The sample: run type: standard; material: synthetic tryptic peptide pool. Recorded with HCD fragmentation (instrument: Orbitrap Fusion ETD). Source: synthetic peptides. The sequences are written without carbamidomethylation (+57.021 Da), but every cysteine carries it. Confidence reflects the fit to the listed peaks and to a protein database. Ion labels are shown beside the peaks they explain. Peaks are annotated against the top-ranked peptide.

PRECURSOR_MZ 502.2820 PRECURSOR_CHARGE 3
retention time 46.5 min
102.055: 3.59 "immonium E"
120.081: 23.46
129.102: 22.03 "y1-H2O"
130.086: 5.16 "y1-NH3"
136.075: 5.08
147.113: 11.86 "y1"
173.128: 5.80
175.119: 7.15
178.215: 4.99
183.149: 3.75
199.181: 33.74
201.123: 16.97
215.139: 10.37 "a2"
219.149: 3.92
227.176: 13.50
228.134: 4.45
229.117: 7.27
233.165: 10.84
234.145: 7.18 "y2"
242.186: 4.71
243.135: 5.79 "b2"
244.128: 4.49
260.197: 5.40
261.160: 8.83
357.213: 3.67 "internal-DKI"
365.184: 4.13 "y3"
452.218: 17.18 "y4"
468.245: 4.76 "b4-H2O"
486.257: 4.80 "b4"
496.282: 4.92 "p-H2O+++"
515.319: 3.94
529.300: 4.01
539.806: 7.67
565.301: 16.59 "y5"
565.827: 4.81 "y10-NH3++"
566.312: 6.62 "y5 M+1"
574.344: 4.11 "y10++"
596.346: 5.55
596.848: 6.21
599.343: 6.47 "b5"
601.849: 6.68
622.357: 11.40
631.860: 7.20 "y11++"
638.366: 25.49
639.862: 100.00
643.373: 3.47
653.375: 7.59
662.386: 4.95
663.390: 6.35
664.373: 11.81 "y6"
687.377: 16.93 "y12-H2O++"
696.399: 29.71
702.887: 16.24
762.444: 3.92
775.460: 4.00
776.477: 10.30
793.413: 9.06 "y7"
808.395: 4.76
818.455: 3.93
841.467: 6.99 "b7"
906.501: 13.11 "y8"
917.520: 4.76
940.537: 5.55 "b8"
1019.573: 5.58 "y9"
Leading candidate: IEDKILEVLSMSK
Estimated probability: 99%
Other contenders: -
PTMs: none | Chemical formula: C66H117N15O22S | Calculated mass: 1503.8218 Da | Error: +1.6 ppm | Matched intensity: 34% | Termini: one end was not made by the enzyme